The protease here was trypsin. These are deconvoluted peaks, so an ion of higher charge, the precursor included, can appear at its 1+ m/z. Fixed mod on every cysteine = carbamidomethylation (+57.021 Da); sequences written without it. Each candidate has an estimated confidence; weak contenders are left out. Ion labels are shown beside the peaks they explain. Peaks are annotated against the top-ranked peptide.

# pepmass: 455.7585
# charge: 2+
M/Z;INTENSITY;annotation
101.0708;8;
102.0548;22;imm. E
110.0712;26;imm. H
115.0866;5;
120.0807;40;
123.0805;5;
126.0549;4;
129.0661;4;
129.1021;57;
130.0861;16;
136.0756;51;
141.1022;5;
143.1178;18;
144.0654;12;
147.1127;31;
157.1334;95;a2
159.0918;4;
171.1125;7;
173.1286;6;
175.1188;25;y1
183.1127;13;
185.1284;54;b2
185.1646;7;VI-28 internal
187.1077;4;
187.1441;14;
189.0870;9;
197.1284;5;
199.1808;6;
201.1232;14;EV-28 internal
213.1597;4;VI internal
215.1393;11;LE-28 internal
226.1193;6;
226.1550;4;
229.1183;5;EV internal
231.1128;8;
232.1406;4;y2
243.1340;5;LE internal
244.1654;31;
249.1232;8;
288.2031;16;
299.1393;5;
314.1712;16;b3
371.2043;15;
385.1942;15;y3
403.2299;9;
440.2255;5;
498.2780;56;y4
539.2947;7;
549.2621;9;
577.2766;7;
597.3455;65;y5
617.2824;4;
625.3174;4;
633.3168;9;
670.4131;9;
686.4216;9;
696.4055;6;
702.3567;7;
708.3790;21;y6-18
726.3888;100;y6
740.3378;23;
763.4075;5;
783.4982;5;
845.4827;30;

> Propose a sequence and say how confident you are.
ALEVIH(+15.99)GR (prob. 90%)